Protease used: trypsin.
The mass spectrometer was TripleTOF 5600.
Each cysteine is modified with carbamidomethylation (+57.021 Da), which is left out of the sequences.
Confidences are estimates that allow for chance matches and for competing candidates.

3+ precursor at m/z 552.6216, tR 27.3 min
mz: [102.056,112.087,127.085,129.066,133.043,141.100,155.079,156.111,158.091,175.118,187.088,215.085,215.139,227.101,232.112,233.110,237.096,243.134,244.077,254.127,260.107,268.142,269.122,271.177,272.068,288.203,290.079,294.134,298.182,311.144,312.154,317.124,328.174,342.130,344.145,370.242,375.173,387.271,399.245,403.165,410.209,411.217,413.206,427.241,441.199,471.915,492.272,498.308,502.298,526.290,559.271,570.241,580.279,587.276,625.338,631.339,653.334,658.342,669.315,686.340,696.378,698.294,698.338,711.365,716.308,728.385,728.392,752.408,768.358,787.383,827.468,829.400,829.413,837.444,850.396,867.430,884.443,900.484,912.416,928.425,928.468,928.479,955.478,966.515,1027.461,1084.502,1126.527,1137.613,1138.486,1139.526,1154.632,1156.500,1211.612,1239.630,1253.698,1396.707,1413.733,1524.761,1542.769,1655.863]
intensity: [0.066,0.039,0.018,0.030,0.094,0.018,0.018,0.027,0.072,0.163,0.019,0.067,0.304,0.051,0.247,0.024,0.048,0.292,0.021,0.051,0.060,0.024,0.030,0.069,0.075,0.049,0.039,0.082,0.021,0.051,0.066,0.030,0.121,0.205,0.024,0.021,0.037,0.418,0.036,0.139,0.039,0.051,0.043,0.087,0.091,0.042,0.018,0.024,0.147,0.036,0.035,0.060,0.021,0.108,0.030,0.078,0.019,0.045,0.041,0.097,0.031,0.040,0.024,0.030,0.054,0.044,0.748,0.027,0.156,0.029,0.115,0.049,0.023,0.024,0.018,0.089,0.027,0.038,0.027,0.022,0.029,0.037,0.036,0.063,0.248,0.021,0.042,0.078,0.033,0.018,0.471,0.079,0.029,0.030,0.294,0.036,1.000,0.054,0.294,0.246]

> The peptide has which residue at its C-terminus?
R, arginine.

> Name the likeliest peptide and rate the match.
1. LECVGNRVPEDVLR [0.99]

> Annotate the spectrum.
175.118 y1+ | 288.203 y2+ | 387.271 y3+ | 502.298 y4+ | 631.339 y5+ | 728.392 y6+ | 827.468 y7+ | 1154.632 y10+ | 1253.698 y11+ | 1413.733 y12+ | 471.915 y12+++ | 1542.769 y13+ | 243.134 b2+ | 403.165 b3+ | 829.400 b7+ | 928.468 b8+ | 158.091 y1-NH3+ | 271.177 y2-NH3+ | 370.242 y3-NH3+ | 711.365 y6-NH3+ | 1137.613 y10-NH3+ | 1396.707 y12-NH3+ | 1524.761 y13-H2O+ | 215.139 a2+ | 375.173 a3+ | 1655.863 precursor+ | 227.101 int. PE | 232.112 int. CV-CO | 260.107 int. CV | 272.068 int. EC-H2O | 290.079 int. EC | 328.174 int. GNR | 342.130 int. PED | 344.145 int. EDV | 427.241 int. VGNR | 441.199 int. VPED | 102.056 imm. E | 112.087 imm. R-NH3 | 133.043 imm. C(cam)